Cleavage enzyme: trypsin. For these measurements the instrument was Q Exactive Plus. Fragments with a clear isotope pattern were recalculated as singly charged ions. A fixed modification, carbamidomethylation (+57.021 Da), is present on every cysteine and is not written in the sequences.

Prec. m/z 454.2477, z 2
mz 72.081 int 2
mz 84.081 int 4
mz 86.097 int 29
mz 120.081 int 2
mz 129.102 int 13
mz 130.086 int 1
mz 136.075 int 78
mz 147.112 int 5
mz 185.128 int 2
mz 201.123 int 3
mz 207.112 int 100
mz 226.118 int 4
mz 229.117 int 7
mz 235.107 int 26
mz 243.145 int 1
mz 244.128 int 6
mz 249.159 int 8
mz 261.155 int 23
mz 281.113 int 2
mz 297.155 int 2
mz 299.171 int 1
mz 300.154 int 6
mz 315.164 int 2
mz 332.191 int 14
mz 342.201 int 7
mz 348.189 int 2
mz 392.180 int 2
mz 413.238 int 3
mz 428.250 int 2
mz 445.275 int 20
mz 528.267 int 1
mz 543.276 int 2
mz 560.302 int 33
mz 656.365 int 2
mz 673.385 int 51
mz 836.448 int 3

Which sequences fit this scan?
AYLDLANK [near certain, 99%]

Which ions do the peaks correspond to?
84.081: immonium K-NH3; 86.097: immonium L/I; 129.102: y(1)-H2O+; 130.086: y(1)-NH3+; 136.075: immonium Y; 147.112: y(1)+; 185.128: internal-LA; 201.123: internal-LD-CO; 207.112: a(2)+; 229.117: internal-LD; 235.107: b(2)+; 243.145: y(2)-H2O+; 244.128: y(2)-NH3+; 261.155: y(2)+; 299.171: internal-LAN; 300.154: internal-DLA; 315.164: y(3)-NH3+; 332.191: y(3)+; 342.201: internal-LDL; 348.189: b(3)+; 392.180: internal-YLD; 413.238: internal-LDLA; 428.250: y(4)-NH3+; 445.275: y(4)+; 543.276: y(5)-NH3+; 560.302: y(5)+; 656.365: y(6)-NH3+; 673.385: y(6)+; 836.448: y(7)+

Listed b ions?
b2 and b3.

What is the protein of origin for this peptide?
Tetratricopeptide repeat-containing protein (SAMN05444388_105333, A0A1M5PDG3), residues 69 to 76 (not unique: other genes encoding it, 1).

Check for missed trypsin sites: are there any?
Missed sites: 0.

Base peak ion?
What appears at m/z 207.112 is a(2)+, namely the first 2 residues (AY), charge 1+, minus CO.